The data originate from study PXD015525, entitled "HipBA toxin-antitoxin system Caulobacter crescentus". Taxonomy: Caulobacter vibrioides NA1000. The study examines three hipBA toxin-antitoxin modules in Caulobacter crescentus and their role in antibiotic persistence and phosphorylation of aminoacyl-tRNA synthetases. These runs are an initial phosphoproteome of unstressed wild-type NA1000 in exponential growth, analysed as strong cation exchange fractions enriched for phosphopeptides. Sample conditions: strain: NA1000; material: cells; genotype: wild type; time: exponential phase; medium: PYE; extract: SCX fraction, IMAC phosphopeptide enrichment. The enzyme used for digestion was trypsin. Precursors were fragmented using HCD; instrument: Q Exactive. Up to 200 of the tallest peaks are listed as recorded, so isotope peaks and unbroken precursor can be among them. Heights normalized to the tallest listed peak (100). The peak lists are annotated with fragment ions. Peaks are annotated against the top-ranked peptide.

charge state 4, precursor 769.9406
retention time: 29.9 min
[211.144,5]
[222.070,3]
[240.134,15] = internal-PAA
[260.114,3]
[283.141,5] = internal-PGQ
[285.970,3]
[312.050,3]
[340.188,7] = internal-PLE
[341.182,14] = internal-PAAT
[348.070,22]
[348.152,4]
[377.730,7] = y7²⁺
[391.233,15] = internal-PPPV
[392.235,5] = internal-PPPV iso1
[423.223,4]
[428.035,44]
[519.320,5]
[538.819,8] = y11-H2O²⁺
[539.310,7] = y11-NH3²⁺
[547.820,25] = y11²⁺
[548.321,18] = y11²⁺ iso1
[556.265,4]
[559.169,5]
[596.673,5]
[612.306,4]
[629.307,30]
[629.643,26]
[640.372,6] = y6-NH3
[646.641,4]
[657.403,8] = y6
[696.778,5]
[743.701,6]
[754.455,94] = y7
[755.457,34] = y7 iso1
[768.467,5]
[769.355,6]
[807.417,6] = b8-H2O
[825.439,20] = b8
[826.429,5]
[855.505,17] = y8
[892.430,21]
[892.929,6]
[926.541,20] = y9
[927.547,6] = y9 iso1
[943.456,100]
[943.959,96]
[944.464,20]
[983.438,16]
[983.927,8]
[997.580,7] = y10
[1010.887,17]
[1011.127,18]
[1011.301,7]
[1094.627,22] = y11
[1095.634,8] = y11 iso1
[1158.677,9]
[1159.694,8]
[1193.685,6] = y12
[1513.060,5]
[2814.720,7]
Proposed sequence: GVDPLETLPVTASLAKPPPVPAATPGQLLAR
Confidence: probable, 90%
Close rivals: none in contention
PTMs: none | Elemental formula: C140H234N36O41 | Calculated mass: 3075.7332 Da | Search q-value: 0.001 | Source protein: Outer membrane protein oprM (CCNA_03299, A0A0H3CB93) | Residues: 276-306 | Taxon: Caulobacter vibrioides | Observed mass: 3075.733 Da